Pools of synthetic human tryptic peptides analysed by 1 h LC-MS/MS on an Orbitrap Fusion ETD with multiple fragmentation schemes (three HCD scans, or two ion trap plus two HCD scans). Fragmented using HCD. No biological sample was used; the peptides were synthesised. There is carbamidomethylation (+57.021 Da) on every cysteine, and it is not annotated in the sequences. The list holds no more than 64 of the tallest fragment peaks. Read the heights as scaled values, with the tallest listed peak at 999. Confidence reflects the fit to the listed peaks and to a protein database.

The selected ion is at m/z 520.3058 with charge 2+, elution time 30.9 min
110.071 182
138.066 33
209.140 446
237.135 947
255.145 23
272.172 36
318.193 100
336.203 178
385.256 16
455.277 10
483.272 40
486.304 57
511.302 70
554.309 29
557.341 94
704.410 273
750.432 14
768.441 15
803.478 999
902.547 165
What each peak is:
y2 +PR	272.172
y3 +I	385.256
y4 +T	486.304
y5 +A	557.341
y6 +F	704.410
y7 +V	803.478
y8 +V	902.547
b2 +HV	237.135
b3 +V	336.203
b4 +F	483.272
b5 +A	554.309
b7 +TI	768.441
y2-NH3	255.145
b3-H2O	318.193
b7-H2O	750.432
a2	209.140
a4	455.277
precursor-H2O++	511.302
imm. H	110.071
Possible peptides:
#1 HVVFATIPR (0.99)
Modified residues: none
Molecular formula: C49H78N14O11
Error: -0.4 ppm
Intensity explained: 99%
Measured neutral mass: 1038.597 Da
Residues whose order the peaks leave open: P8-R9